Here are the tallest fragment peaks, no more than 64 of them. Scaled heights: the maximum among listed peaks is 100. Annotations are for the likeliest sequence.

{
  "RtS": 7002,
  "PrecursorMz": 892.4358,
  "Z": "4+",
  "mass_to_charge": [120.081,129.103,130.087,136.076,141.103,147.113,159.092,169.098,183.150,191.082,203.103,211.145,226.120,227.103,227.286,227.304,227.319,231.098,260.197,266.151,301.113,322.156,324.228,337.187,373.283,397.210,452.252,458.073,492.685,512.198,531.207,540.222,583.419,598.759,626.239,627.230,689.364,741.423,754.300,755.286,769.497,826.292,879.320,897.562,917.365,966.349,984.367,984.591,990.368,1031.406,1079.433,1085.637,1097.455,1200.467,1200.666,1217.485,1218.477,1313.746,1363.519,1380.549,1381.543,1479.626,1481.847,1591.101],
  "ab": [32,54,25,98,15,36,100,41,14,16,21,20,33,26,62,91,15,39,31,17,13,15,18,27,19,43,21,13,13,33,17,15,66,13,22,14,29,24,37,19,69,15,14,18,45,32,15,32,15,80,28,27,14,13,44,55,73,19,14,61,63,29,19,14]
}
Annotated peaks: 147.113 -> y1 | 260.197 -> y2 | 373.283 -> y3 | 583.419 -> y5 | 769.497 -> y6 | 897.562 -> y7 | 984.591 -> y8 | 1085.637 -> y9 | 1200.666 -> y10 | 1313.746 -> y11 | 1481.847 -> y13 | 741.423 -> y13++ | 231.098 -> b2 | 531.207 -> b5 | 990.368 -> b10 | 129.103 -> y1-H2O | 130.087 -> y1-NH3 | 203.103 -> a2 | 301.113 -> internal NDA | 324.228 -> internal PIL | 397.210 -> internal PAID | 120.081 -> imm. F | 136.076 -> imm. Y | 159.092 -> imm. W
Sequence: TENDAADTGDYMIKPQSFTPAIDTSQWPILLK
Probability: 90%
Elemental formula: C159H244N38O53S
Calculated mass: 3565.7287 Da
Bond coverage: 14 of 31
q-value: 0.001
Precursor neutral mass: 3565.714 Da
Order not fixed by the main ion series: T1-E2, N3-A5, A6-D10, Y11-T19, P20-A21, P28-I29

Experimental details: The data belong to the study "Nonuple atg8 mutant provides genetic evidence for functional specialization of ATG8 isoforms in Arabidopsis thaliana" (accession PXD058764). Taxon: Arabidopsis thaliana. Sample conditions: strain: Col-0; material: seedlings, 7-day-old; extract: streptavidin pull-down of biotinylated proteins, on-bead trypsin digest. Digest: trypsin. The measurements used Orbitrap Exploris 480 as the mass spectrometer and HCD for fragmentation.